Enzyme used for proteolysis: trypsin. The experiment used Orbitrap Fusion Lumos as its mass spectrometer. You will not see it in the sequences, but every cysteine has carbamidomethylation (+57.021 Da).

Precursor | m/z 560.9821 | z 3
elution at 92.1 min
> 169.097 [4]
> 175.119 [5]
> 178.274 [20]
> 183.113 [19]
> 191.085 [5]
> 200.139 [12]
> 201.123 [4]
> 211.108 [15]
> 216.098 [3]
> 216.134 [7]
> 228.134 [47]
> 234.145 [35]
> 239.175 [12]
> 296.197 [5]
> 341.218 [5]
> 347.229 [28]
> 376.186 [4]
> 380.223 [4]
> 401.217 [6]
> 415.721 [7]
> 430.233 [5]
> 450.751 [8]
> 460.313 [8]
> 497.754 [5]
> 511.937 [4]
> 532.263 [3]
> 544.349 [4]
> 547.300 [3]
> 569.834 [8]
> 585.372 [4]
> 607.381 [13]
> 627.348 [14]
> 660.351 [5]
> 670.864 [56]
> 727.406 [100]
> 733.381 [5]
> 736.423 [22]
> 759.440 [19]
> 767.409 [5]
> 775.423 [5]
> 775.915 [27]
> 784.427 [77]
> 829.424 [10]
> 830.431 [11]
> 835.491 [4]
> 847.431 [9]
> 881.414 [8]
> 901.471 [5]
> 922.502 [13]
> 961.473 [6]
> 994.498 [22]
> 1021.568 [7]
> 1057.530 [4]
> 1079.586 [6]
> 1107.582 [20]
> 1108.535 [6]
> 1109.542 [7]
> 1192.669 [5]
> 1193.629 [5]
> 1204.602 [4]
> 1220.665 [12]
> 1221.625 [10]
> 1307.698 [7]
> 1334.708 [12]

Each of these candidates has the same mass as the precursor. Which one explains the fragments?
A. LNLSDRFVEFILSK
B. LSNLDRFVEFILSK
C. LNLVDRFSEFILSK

A, LNLSDRFVEFILSK. Series b and y, matched ions: 15 for A, 12 for B and 12 for C.

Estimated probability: 99%
Marked peaks:
183.113: int. LS-H2O
200.139: a2
201.123: int. LS
211.108: b2-NH3
216.134: y2-H2O
228.134: b2
234.145: y2
341.218: b3
347.229: y3
376.186: int. FVE
460.313: y4
569.834: y9^2
607.381: y5
627.348: y10^2
670.864: y11^2
727.406: y12^2
736.423: y6
775.423: y13-H2O^2
775.915: y13-NH3^2
784.427: y13^2
829.424: b7-NH3
835.491: y7
1057.530: b9-NH3
1193.629: a10
1204.602: b10-NH3
1221.625: b10
1334.708: b11